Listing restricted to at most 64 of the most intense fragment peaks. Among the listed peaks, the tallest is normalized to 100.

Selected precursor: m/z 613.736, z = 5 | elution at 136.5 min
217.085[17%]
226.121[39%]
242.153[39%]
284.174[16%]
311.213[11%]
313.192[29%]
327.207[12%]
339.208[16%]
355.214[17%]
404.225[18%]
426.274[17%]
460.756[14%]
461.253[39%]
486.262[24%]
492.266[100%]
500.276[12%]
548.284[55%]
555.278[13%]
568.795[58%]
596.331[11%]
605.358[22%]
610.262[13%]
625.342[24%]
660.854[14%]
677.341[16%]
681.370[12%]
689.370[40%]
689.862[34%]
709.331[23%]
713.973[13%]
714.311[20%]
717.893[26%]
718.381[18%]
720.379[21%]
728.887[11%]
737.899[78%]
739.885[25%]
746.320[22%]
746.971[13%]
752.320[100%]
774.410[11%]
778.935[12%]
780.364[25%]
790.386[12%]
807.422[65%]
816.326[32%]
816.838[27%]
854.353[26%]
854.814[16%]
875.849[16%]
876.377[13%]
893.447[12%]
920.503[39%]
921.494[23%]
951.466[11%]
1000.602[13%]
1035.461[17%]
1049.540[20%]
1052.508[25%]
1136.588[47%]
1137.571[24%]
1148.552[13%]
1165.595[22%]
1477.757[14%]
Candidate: no confident match
Precursor neutral mass: 3063.644 Da

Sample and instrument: The sample derives from Homo sapiens. The sample: strain: HK-2; material: cells; treatment: sodium oxalate. Cleavage enzyme: trypsin. Data were collected with HCD fragmentation on Q Exactive.